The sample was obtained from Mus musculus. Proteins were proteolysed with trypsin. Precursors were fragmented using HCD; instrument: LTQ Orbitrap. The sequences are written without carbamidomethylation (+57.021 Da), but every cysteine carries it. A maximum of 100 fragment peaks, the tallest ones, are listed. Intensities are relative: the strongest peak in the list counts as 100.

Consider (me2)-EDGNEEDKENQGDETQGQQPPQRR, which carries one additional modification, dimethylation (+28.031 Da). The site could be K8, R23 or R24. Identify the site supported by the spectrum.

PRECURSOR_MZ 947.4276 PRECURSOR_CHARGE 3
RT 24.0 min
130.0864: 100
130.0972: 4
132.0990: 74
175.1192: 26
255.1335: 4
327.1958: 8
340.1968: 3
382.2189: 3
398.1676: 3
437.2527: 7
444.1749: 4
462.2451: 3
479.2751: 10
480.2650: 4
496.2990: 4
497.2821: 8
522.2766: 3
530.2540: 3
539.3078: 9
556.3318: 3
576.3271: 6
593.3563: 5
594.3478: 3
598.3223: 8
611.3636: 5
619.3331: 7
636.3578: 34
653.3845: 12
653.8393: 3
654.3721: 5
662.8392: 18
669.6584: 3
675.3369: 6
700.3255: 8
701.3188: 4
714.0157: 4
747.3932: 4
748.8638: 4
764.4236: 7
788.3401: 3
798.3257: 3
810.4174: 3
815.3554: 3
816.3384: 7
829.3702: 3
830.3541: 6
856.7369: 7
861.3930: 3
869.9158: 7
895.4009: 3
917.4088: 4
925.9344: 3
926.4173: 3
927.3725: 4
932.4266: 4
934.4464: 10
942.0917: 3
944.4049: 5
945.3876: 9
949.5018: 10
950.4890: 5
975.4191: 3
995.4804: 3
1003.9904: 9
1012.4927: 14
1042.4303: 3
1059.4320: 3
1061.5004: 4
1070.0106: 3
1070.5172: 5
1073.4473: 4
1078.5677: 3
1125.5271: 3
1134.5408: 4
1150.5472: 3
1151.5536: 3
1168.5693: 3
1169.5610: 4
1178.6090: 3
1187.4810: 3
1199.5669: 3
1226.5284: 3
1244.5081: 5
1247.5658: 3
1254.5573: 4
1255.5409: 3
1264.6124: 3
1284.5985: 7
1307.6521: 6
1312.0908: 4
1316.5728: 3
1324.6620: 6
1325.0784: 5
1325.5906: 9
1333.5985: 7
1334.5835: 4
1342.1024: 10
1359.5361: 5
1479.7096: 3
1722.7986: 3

Compatible with y5 at 653.3845, y11^2+ at 662.8392 and y16^2+ at 934.4464: K8. Not compatible: R23. Fits K8, not R24: y1 at 175.1192, y5 at 653.3845 and y11^2+ at 662.8392. The modification is located at K8, i.e. (me2)-EDGNEEDK(me2)ENQGDETQGQQPPQRR.

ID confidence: very likely
Annotated peaks: 130.09 -> a1 | 175.12 -> y1 | 327.20 -> y5^2+ | 382.22 -> internal-PQR | 444.17 -> b4 | 479.28 -> internal-PPQR | 539.31 -> y4-NH3 | 556.33 -> y4 | 598.32 -> y10^2+ | 636.36 -> y5-NH3 | 653.38 -> y5 | 653.84 -> y11-H2O^2+ | 662.84 -> y11^2+ | 748.86 -> y13^2+ | 764.42 -> y6-NH3 | 861.39 -> y15-NH3^2+ | 869.92 -> y15^2+ | 925.93 -> y16-NH3^2+ | 934.45 -> y16^2+ | 949.50 -> y8-NH3 | 1003.99 -> y17-NH3^2+ | 1012.49 -> y17^2+ | 1061.50 -> y18-NH3^2+ | 1070.01 -> y18^2+ | 1070.52 -> y18^2+ M+1 | 1125.53 -> y19-H2O^2+ | 1134.54 -> y19^2+ | 1178.61 -> y10-NH3 | 1247.57 -> y21-NH3^2+ | 1255.54 -> b22^2+ | 1284.60 -> y22^2+ | 1307.65 -> y11-NH3 | 1324.66 -> y11 | 1325.08 -> b23-NH3^2+ | 1325.59 -> b23-NH3^2+ M+1 | 1333.60 -> b23^2+ | 1342.10 -> y23^2+ | 1479.71 -> y13-NH3